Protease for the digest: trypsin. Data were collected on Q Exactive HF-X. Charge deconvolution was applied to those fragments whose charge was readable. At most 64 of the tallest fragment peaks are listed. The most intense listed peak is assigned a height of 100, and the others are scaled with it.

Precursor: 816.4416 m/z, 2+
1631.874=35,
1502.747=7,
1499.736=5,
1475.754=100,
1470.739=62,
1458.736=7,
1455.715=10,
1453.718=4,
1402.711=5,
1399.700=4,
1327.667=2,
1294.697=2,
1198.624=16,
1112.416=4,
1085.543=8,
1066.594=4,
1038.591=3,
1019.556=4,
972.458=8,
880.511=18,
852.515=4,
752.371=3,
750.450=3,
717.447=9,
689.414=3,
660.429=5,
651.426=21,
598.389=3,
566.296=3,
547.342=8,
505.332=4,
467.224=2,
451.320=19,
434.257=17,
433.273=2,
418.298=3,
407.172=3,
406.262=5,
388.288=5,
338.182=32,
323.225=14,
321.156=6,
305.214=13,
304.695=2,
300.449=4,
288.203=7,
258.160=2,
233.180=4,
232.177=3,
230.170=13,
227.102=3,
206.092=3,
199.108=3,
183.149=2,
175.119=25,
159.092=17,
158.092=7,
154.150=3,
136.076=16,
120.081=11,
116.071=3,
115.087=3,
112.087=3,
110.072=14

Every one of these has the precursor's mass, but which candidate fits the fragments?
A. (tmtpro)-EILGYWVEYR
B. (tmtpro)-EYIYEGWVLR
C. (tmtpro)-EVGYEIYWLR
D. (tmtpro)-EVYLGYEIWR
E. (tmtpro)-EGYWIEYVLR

Option: A; peptide: (tmtpro)-EILGYWVEYR. b and y ions matched in the spectrum: 15 for A, 4 for B, 4 for C, 3 for D and 4 for E.

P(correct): 0.99
Peak assignments: imm R-NH3 (112.087); imm Y (136.076); y(1)-NH3 (158.092); imm W (159.092); y(1) (175.119); intact tag (305.214); y(2)-NH3 (321.156); y(2) (338.182); a(1) (406.262); int GYW (407.172); b(1) (434.257); y(3) (467.224); b(2) (547.342); y(4) (566.296); b(3) (660.429); b(4) (717.447); y(5) (752.371); a(5) (852.515); b(5) (880.511); y(7) (972.458); a(6) (1038.591); b(6) (1066.594); y(8) (1085.543); y(9) (1198.624); b(8) (1294.697); parent (1631.874)